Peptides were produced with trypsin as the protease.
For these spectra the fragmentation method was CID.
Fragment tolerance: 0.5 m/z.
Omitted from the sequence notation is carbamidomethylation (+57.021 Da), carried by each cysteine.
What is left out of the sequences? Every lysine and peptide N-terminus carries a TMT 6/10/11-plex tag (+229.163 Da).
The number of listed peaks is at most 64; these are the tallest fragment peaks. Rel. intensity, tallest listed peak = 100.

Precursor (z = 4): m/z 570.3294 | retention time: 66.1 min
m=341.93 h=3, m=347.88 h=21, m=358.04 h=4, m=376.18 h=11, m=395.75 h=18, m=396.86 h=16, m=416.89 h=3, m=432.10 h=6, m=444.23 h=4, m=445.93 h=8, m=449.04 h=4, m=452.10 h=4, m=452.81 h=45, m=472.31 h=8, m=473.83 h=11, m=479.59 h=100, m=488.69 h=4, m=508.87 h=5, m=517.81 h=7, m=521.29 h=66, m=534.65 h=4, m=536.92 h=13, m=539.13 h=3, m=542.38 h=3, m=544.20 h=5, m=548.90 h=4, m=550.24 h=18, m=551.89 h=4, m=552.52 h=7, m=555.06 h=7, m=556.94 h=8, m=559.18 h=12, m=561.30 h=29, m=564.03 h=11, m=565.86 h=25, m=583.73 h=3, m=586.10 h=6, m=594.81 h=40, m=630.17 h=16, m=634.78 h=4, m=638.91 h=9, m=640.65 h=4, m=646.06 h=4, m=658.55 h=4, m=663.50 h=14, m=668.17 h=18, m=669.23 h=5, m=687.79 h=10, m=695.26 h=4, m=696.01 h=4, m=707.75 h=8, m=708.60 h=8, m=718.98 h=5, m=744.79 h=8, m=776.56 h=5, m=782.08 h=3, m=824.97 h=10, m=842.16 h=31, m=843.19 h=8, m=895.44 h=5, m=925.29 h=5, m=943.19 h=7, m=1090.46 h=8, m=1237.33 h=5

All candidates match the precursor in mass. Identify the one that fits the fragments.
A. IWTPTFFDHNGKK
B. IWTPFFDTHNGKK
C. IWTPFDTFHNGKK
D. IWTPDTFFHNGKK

D

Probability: 99%
Peaks accounted for:
mz,ion
376.18,y1
395.75,y3 2+
452.81,y4 2+
472.31,b6 2+
479.59,y8 3+
521.29,y5 2+
536.92,b7-H2O 2+
550.24,y10 3+
565.86,prec-H2O 4+
594.81,y6 2+
630.17,b3
668.17,y7 2+
687.79,b9 2+
718.98,y8 2+
744.79,b10 2+
776.56,y9 2+
824.97,y10 2+
842.16,b5
843.19,b5 isotope
1090.46,b7